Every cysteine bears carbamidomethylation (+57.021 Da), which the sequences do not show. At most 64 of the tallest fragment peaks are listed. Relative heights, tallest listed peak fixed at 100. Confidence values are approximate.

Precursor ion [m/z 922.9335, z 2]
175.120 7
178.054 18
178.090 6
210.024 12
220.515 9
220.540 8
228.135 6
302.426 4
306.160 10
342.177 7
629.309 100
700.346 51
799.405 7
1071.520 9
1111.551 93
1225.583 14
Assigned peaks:
- y5, 629.309
- y10, 1111.551
- y6, 700.346
- y2, 306.160
- y1, 175.120
- b4, 342.177
- y7, 799.405
- b3, 228.135
Putative peptide: VAGNDYNPNTVAPPEMR
Est. probability: 99%
Modifications: none
Chemical formula: C78H121N23O27S
Calculated monoisotopic mass: 1843.8523 Da
Bonds covered: 8 of 16
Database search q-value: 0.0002
Observed mass: 1843.852 Da
Residues whose order the peaks leave open: V1-G3, D5-N7, P8-T10, P13-E15

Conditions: The enzyme used for digestion was trypsin. Instrument of acquisition: Orbitrap Fusion. Charge deconvolution was applied to those fragments whose charge was readable.